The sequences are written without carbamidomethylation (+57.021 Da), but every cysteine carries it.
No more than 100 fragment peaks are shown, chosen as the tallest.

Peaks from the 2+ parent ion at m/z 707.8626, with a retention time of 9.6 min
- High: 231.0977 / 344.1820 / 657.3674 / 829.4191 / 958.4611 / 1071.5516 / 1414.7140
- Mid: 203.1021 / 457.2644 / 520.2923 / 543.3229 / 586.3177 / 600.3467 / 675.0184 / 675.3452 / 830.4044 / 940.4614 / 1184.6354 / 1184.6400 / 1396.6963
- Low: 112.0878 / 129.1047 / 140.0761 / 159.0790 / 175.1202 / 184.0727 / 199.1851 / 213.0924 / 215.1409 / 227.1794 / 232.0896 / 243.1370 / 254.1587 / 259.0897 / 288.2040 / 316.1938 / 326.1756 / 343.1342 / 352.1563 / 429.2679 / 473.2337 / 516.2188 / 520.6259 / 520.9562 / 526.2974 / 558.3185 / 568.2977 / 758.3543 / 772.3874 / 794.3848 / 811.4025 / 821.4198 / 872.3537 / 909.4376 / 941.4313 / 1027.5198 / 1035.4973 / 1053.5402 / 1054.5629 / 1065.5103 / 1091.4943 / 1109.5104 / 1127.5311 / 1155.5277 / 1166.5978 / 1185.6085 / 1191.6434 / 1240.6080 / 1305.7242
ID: TEILEGDGGPGTLR
Confidence: very strong, 99%
Close rivals: none
Monoisotopic mass: 1413.7100 Da
Share of listed intensity explained: 80%
Backbone bonds with an ion: 10 of 13
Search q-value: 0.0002
Measured neutral mass: 1413.711 Da
Stretches of unproven order: T1-E2, P10-T12
Ion assignments: y1 = 175.1202; y2 = 288.2040; y5 = 543.3229; y6 = 600.3467; y7 = 657.3674; y8 = 772.3874; y9 = 829.4191; y10 = 958.4611; y11 = 1071.5516; y12 = 1184.6354; b2 = 231.0977; b3 = 344.1820; b4 = 457.2644; b5 = 586.3177; b7 = 758.3543; b12 = 1127.5311; b13 = 1240.6080; y5-NH3 = 526.2974; y9-H2O = 811.4025; y10-H2O = 940.4614; y10-NH3 = 941.4313; y11-H2O = 1053.5402; y12-H2O = 1166.5978; b3-H2O = 326.1756; b5-H2O = 568.2977; b12-H2O = 1109.5104; a2 = 203.1021; a5 = 558.3185; parent = 1414.7140; int TL = 215.1409; imm. R-NH3 = 112.0878

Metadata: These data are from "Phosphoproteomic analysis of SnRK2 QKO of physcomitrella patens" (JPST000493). Recorded for this sample: organism: Physcomitrella patens. Digestion enzyme: trypsin. Data acquired on TripleTOF 5600.